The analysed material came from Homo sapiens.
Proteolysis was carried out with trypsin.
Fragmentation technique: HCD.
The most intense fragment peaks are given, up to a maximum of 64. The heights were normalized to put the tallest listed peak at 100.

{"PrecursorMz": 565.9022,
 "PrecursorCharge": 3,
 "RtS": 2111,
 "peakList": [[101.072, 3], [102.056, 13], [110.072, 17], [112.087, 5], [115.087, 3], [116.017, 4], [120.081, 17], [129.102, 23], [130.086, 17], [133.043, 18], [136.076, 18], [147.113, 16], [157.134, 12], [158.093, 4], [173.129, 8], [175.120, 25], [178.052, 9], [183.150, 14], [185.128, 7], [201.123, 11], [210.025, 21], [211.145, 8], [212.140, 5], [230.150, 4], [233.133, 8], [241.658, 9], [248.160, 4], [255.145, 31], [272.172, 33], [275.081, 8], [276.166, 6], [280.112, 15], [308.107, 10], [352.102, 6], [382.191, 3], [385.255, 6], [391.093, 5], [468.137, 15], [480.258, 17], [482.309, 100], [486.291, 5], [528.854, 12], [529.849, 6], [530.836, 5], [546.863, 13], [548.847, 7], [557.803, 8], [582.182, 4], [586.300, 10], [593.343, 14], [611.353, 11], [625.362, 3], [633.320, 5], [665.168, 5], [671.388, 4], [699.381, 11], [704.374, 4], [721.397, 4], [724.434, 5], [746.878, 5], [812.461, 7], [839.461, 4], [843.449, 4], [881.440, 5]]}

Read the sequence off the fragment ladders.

With a charge of 3+, the precursor at m/z 565.9022 amounts to 1694.685 Da as a neutral molecule.

y series read C-terminus first; origin at water plus a proton (19.018):
y1 175.120: +156.102 = R
y2 272.172: +97.052 = P
y3 385.255: +113.083 = L/I
y4 482.309: +97.054 = P
y5 611.353: +129.044 = E
y6 724.434: +113.081 = L/I
y7 839.461: +115.027 = D
What remains between the final y ion and the whole peptide (MH+)? 856.23 = an unresolved gap

b ions: N-terminus first, starting mass one proton (1.007):
b2 308.107: +307.100 = a gap that fits C(+57.02) + F (order open)
b3 468.137: +160.030 = C(+57.02)
b4 582.182: +114.045 = N

b 582.182 plus y 839.461 differs from the neutral mass plus two protons by 275.06 = a gap that fits C(+57.02) + D (order open)

So far the sequence reads [307.100 Da]C[Carbamidomethyl]N[275.06 Da]DLEPLPR, with masses in place of the unread parts. Mass does not tell L from I, so L stands for either.

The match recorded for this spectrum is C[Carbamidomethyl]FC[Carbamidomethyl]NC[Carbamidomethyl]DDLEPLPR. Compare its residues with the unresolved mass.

307.100 Da is C[Carbamidomethyl]F, whose residues add up to 307.099.
275.06 Da is C[Carbamidomethyl]D, whose residues add up to 275.058.
Whole peptide: calculated 1694.685 Da, measured 1694.685.

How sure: confident
Identified fragments: 102.056 [imm(E)], 112.087 [imm(R-NH3)], 120.081 [imm(F)], 133.043 [a1+], 158.093 [y1-NH3+], 175.120 [y1+], 183.150 [PL-CO internal], 211.145 [PL internal], 241.658 [y4++], 255.145 [y2-NH3+], 272.172 [y2+], 275.081 [C[Carbamidomethyl]N internal], 280.112 [a2+], 308.107 [b2+], 385.255 [y3+], 391.093 [C[Carbamidomethyl]DD internal], 468.137 [b3+], 482.309 [y4+], 582.182 [b4+], 593.343 [y5-H2O+], 611.353 [y5+], 724.434 [y6+], 839.461 [y7+]